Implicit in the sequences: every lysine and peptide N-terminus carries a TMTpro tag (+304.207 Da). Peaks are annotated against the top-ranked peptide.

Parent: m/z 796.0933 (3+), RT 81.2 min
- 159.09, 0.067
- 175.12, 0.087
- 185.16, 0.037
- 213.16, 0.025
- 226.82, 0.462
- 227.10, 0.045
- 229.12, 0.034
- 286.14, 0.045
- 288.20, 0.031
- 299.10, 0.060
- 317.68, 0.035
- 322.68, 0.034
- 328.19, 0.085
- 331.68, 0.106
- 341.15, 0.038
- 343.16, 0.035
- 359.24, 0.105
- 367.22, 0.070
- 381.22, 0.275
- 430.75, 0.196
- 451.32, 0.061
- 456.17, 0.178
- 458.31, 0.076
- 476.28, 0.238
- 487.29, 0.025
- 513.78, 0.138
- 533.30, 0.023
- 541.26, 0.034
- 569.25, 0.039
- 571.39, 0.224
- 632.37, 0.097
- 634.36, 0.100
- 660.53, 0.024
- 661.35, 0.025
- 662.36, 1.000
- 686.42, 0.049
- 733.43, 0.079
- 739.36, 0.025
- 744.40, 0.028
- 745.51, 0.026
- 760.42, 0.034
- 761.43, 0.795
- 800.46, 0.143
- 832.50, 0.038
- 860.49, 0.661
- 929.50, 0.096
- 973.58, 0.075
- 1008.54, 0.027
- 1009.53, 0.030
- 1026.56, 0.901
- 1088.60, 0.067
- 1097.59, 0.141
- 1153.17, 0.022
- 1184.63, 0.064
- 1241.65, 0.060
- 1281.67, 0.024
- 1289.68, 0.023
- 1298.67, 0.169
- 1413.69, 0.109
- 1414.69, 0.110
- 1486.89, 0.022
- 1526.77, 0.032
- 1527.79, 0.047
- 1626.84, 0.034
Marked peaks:
y1 +R	175.12
y2 +I	288.20
y3 +A	359.24
y4 +V	458.31
y5 +I	571.39
y6 +D	686.42
y7 +N	800.46
y8 +E	929.50
y9 +P	1026.56
y9(2+)	513.78
y10 +A	1097.59
y11 +S	1184.63
y12 +G	1241.65
y13 +G	1298.67
y14 +D	1413.69
y15 +I	1526.77
b2 +GN	476.28
b3 +W	662.36
b4 +V	761.43
b5 +V	860.49
b6 +I	973.58
b7 +D	1088.60
b10 +GGS	1289.68
y9-H2O	1008.54
y9-NH3	1009.53
b4-NH3	744.40
a3	634.36
a4	733.43
a5	832.50
int VI-CO	185.16
int VI	213.16
int PE	227.10
int ID	229.12
int IDG	286.14
int VID	328.19
int PEN	341.15
int NDI	343.16
int PEND	456.17
int PENDI	569.25
Imm-W	159.09
y14+i	1414.69
Leading candidate: GNWVVIDGGSAPENDIVAIR (prob. 99%)
PTMs: only the fixed ones; Monoisotopic mass: 2385.2613 Da; Matched intensity: 78%; Cleavages seen: 18 of 19; Measured neutral mass: 2385.258 Da; Order taken from the database: G1-N2

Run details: Protein cleavage by trypsin. Spectrometer: Orbitrap Fusion Lumos.